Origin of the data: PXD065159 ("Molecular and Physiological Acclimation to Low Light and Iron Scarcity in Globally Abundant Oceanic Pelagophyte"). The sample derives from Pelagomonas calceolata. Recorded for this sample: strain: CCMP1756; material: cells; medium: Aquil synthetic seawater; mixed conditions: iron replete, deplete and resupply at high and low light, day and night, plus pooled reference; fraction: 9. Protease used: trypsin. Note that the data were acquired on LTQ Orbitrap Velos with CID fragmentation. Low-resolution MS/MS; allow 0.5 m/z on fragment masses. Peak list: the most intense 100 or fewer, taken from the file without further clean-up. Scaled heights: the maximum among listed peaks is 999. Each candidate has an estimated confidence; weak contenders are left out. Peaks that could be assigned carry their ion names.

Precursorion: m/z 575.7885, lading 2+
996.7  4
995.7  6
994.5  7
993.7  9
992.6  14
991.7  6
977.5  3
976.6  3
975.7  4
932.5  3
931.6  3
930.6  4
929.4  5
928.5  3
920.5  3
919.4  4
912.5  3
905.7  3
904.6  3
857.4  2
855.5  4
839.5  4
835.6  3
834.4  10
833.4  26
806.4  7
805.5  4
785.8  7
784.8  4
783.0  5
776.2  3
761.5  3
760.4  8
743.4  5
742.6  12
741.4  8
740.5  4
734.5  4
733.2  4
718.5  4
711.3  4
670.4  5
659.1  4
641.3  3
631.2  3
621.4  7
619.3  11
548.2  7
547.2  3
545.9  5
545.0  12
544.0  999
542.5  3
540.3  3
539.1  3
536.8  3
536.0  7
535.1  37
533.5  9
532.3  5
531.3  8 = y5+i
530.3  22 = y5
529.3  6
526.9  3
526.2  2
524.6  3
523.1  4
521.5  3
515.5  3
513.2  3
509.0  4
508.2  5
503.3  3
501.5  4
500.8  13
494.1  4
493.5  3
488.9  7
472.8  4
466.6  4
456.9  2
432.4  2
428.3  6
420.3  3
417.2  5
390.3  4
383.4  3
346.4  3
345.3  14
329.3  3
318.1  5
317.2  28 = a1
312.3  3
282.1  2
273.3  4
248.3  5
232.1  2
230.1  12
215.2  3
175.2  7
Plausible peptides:
1) [+229.1629]-DM[+15.9949]ELANGR (confidence 90%)
PTMs: a TMT 6/10/11-plex tag on the N-terminus and oxidation on M2; Calculated monoisotopic mass: 1149.5651 Da; Mass error: -2.3 ppm; Protein's organism: Pelagomonas calceolata; Observed mass: 1149.562 Da